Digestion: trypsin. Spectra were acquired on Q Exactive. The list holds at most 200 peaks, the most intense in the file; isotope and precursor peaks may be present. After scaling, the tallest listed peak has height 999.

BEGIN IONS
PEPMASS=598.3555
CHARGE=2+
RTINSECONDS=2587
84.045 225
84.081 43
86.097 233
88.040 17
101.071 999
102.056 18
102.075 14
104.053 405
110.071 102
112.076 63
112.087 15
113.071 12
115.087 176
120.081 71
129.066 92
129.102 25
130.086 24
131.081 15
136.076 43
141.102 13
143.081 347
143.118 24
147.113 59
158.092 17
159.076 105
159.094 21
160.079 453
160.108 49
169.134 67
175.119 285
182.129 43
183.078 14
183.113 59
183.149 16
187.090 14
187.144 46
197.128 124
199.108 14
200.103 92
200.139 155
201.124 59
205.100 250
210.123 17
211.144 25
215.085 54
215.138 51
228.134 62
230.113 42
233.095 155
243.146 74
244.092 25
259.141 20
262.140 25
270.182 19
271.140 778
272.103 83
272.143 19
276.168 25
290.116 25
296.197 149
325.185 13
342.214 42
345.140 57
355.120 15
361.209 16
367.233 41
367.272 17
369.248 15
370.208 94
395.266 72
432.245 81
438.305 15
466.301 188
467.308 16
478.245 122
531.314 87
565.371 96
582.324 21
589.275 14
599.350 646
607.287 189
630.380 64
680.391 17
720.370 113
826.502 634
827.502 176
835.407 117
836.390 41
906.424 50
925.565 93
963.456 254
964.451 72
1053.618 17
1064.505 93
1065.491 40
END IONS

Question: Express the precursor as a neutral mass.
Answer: The expression (m/z − 1.00728) × 2 evaluates to 1194.696 Da.

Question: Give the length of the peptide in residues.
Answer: It has 12 residues.

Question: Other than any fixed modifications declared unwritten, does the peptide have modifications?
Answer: Yes, report deamidation on N11.

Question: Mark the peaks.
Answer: y1 +K (147.11) | y2 +N(deam) (262.14) | y3 +V (361.21) | y4 +A (432.25) | y5 +V (531.31) | y6 +V (630.38) | y8 +PV (826.50) | y9 +V (925.57) | b2 +AA (143.08) | b3 +Q (271.14) | b4 +V (370.21) | y1-H2O (129.10) | y1-NH3 (130.09) | a2 (115.09) | a3 (243.15) | a4 (342.21) | internal VVA (270.18) | internal VPV (296.20) | internal QVP (325.19) | internal VVVA (369.25) | internal VPVV (395.27) | internal PVVVA (466.30) | internal PVVVAV (565.37) | imm(Q-NH3) (84.05) | imm(K-NH3) (84.08) | imm(Q) (101.07) | imm(Q) isotope (102.08) | b3 isotope (272.14) | internal PVVVA isotope (467.31) | y8 isotope (827.50)

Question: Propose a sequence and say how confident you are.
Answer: AAQVPVVVAVN(deam)K
Certainty: 98%

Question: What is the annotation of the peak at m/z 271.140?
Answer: That peak, m/z 271.140, is b3: the first 3 residues (AAQ), charge 1+.

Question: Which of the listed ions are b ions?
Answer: b2, b3 and b4.

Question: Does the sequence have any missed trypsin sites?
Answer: There are none.